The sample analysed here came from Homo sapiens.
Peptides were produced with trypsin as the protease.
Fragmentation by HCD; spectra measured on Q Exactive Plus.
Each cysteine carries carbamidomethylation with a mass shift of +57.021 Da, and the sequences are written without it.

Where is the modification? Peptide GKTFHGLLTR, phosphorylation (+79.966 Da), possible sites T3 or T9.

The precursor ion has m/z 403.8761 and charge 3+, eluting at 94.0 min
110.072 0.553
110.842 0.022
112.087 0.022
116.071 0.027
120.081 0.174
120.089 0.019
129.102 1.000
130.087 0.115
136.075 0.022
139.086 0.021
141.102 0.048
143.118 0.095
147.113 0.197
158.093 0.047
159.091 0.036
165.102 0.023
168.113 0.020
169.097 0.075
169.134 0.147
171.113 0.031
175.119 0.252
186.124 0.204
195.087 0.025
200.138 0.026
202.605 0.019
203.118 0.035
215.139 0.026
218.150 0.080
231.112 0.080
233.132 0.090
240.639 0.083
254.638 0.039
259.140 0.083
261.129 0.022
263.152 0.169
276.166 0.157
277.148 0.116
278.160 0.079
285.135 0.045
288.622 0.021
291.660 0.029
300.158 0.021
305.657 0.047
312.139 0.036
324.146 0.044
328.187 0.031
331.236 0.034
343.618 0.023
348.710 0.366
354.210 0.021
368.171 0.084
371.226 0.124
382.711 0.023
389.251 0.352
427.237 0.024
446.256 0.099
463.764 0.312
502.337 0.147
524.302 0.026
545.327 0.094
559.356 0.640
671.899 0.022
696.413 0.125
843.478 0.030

Compatible with y6²⁺ at 348.710, y3 at 389.251 and y5 at 559.356: T3. Not compatible: T9. Site assignment: T3 (GKT(ph)FHGLLTR).

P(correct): 0.99
Interpreted peaks:
y1	175.119
y2	276.166
y3	389.251
y4	502.337
y5	559.356
y6	696.413
y6²⁺	348.710
y7	843.478
b2	186.124
y1-NH3	158.093
y2-NH3	259.140
y8-H3PO4²⁺	463.764
b2-H2O	168.113
b2-NH3	169.097
b5-H3PO4²⁺	277.148
b6-H3PO4²⁺	305.657
int GL-CO	143.118
int GL	171.113
int HG	195.087
int LT	215.139
int FH	285.135
immonium H	110.072
immonium R-NH3	112.087
immonium F	120.081